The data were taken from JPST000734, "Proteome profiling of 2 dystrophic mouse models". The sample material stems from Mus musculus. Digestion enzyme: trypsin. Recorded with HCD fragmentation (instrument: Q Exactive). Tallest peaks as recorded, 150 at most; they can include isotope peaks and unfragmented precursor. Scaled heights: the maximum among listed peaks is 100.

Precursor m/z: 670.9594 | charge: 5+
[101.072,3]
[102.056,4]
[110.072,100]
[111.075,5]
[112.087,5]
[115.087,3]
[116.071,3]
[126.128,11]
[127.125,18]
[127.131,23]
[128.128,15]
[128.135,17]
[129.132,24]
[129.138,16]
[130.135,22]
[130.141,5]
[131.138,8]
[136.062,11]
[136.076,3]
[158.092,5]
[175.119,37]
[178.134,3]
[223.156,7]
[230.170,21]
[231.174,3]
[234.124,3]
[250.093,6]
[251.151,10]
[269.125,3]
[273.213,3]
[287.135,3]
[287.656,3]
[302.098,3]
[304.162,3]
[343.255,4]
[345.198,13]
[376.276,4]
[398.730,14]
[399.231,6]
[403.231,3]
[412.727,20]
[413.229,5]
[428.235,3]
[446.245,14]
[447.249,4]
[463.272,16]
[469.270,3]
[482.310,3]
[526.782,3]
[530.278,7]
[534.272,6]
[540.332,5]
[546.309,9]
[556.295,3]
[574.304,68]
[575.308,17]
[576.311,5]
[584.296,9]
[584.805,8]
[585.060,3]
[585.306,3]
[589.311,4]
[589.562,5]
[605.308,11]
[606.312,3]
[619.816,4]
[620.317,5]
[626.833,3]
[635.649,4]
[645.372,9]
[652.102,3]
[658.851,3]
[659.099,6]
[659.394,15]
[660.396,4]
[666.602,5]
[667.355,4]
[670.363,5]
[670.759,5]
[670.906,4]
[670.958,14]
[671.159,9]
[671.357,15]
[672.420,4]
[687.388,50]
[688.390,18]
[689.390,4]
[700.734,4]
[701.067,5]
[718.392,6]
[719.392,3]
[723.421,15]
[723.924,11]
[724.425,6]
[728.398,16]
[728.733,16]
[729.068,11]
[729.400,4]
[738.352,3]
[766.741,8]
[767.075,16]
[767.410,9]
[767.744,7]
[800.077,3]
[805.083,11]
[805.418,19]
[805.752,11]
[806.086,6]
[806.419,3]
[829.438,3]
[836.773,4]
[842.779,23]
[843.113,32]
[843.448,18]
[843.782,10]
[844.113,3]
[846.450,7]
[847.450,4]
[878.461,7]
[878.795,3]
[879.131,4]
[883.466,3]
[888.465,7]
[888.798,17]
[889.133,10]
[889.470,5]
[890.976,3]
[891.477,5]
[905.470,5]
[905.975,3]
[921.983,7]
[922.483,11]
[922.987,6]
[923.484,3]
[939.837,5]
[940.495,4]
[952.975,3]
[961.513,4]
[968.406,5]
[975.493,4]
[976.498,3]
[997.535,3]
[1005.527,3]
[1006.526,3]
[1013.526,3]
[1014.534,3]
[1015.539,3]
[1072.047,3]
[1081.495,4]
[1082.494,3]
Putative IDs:
1. [TMT6plex]-DTQLHLDDALRGQ[Ammonia-loss]DDLK[TMT6plex]EQLAMVER - 35%
Observed mass: 3349.761 Da
Fragment assignments: y_1 = 175.119; y_2 = 304.162; y_3 = 403.231; y_4 = 534.272; y_5 = 605.308; y_6 = 718.392; y_7 = 846.450; y_8 = 975.493; y_10 2+ = 723.421; y_14 2+ = 922.483; y_15 3+ = 667.355; y_18 3+ = 767.075; y_19 3+ = 805.418; y_21 3+ = 888.798; b_1 = 345.198; b_2 = 446.245; b_3 = 574.304; b_4 = 687.388; b_5 2+ = 412.727; b_6 2+ = 469.270; b_7 2+ = 526.782; b_8 2+ = 584.296; b_9 2+ = 619.816; b_19 3+ = 878.461; b_21 3+ = 939.837; y_1-NH3 = 158.092; y_2-NH3 = 287.135; b_2-H2O = 428.235; b_3-H2O = 556.295; a_3 = 546.309; a_4 = 659.394; precursor 5+ = 670.958; int LH-CO = 223.156; int LH = 251.151; int DDA = 302.098; imm. Q = 101.072; imm. E = 102.056; imm. H = 110.072; imm. R-NH3 = 112.087; tag ion = 230.170; reporter = 126.128; reporter = 127.125; reporter = 127.131; reporter = 128.128; reporter = 128.135; reporter = 129.132; reporter = 129.138; reporter = 130.135; reporter = 130.141; reporter = 131.138; imm. H isotope = 111.075; tag ion isotope = 231.174; b_5 2+ isotope = 413.229; b_2 isotope = 447.249; b_3 isotope = 575.308; b_3 2nd isotope = 576.311; y_5 isotope = 606.312; b_9 2+ isotope = 620.317; a_4 isotope = 660.396; precursor 5+ isotope = 671.159; precursor 5+ 2nd isotope = 671.357; b_4 isotope = 688.390; b_4 2nd isotope = 689.390; y_6 isotope = 719.392; y_10 2+ isotope = 723.924; y_10 2+ 2nd isotope = 724.425; y_18 3+ isotope = 767.410; y_18 3+ 2nd isotope = 767.744; y_19 3+ isotope = 805.752; y_19 3+ 2nd isotope = 806.086; y_19 3+ 3rd isotope = 806.419; y_7 isotope = 847.450; b_19 3+ isotope = 878.795; b_19 3+ 2nd isotope = 879.131; y_21 3+ isotope = 889.133; y_21 3+ 2nd isotope = 889.470; y_14 2+ isotope = 922.987; y_14 2+ 2nd isotope = 923.484; y_8 isotope = 976.498